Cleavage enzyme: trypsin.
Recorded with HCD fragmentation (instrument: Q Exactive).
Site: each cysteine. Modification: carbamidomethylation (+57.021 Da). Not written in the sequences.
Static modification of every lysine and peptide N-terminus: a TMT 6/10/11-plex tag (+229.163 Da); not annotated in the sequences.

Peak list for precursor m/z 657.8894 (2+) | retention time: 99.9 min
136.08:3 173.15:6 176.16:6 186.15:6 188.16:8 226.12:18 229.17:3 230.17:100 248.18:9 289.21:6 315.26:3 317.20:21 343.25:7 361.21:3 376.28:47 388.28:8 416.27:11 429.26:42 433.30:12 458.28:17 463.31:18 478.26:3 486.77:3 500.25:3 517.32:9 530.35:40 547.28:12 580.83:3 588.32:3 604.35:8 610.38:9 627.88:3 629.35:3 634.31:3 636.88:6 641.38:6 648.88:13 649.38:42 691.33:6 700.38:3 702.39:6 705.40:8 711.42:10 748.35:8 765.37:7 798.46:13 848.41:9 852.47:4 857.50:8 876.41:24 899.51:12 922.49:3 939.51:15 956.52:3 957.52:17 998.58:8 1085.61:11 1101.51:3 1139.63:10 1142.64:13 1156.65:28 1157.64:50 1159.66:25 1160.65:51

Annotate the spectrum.
* 376.28 = y1 +K
* 463.31 = y2 +S
* 610.38 = y3 +F
* 711.42 = y4 +T
* 798.46 = y5 +S
* 899.51 = y6 +T
* 998.58 = y7 +V
* 317.20 = b1 +S
* 416.27 = b2 +V
* 517.32 = b3 +T
* 604.35 = b4 +S
* 705.40 = b5 +T
* 852.47 = b6 +F
* 289.21 = a1
* 388.28 = a2
* 648.88 = p-18^2+
* 649.38 = p-17^2+
* 230.17 = cleaved tag

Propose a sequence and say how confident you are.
{"SVTSTFSK": 0.99}

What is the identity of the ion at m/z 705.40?
Peak at m/z 705.40, assigned b5: the first 5 residues (SVTST), charge 1+.

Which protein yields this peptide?
Apolipoprotein A-I (APOA1, P02647), residues 76 to 83.